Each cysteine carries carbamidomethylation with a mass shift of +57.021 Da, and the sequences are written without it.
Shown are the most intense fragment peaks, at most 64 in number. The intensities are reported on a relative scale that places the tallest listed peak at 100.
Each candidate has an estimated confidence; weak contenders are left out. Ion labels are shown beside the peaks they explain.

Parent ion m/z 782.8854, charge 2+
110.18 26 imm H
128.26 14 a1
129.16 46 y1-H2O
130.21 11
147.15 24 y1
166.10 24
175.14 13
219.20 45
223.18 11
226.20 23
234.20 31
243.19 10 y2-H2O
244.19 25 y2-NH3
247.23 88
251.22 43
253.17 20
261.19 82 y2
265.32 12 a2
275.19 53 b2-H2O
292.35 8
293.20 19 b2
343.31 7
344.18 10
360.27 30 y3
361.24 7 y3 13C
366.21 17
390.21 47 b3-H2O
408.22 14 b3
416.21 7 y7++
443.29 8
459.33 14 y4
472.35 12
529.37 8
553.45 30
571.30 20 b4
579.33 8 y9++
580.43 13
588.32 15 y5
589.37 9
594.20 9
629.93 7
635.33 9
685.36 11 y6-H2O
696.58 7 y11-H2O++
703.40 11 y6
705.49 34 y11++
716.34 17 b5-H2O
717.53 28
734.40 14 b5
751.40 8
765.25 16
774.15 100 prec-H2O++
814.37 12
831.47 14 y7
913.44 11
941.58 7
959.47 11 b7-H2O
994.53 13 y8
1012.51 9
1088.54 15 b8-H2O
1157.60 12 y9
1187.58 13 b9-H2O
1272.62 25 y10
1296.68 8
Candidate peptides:
- [Acetyl]-LHDYYKDEVVNK (85%)
Modifications: acetylation on the N-terminus
Chemical formula: C71H105N17O23
Calculated monoisotopic mass: 1563.7569 Da
Precursor mass error: -0.4 ppm
Matched intensity: 58%
Bonds covered: 11 of 11
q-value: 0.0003
Order not fixed by the main ion series: none

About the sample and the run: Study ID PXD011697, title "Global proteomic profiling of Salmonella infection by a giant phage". organism=Salmonella phage SPN3US. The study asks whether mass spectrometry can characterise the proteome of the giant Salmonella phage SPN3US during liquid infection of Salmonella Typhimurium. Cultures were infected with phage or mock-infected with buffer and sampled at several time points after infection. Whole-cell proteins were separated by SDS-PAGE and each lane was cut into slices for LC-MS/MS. Experimental condition: material: cells; medium: M9CA medium with glucose. For digestion, trypsin was used. The experiment used Orbitrap Fusion Lumos as its mass spectrometer. MS2 resolution: low (0.5 m/z tolerance).